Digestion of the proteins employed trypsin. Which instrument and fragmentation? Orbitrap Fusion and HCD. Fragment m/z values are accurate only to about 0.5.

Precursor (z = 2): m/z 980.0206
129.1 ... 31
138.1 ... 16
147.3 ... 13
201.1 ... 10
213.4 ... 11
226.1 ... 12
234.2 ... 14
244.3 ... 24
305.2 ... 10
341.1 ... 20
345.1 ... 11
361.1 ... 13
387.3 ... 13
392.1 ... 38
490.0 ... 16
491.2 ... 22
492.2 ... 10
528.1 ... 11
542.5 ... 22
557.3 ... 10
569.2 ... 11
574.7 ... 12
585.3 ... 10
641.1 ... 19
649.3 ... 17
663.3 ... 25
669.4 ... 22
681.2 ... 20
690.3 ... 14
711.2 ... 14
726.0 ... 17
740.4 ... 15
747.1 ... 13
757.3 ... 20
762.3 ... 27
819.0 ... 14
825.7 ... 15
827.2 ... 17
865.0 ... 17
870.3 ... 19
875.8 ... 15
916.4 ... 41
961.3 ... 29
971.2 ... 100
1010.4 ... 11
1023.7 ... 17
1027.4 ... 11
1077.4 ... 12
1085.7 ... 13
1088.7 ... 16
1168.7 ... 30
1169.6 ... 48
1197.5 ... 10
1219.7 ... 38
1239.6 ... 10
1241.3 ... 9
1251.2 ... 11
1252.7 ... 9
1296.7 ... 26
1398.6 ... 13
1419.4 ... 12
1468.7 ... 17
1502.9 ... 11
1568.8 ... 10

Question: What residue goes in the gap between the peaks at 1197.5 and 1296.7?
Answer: Measured gap 99.2 versus residue mass 99.1: a match to valine (V).

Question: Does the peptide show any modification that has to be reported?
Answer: No, none.

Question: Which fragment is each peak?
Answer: [(971.2, "prec-H2O++"), (916.4, "y19++"), (1219.7, "y12+"), (392.1, "y4+"), (129.1, "y1-H2O+"), (762.3, "y8+"), (1296.7, "b13+"), (663.3, "y7+"), (491.2, "y5+"), (1468.7, "b15+"), (740.4, "b8+"), (234.2, "y2+"), (226.1, "b2+"), (1502.9, "y15+"), (1197.5, "b12+"), (492.2, "y5+ 13C"), (305.2, "y3+")]

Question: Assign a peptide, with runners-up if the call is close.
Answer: KPSSGPSVSEQIVTAVSASK (near certain)

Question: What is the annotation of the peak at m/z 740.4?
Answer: At m/z 740.4: b8+, corresponding to the first 8 residues (KPSSGPSV), charge 1+.

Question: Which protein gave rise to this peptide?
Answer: Histone H1A (P06892), residues 39 to 58 (shared; other genes: 9).

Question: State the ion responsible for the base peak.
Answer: Assignment for m/z 971.2: prec-H2O++, i.e. the whole peptide after loss of water.

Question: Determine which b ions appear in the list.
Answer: b2, b8, b12, b13 and b15.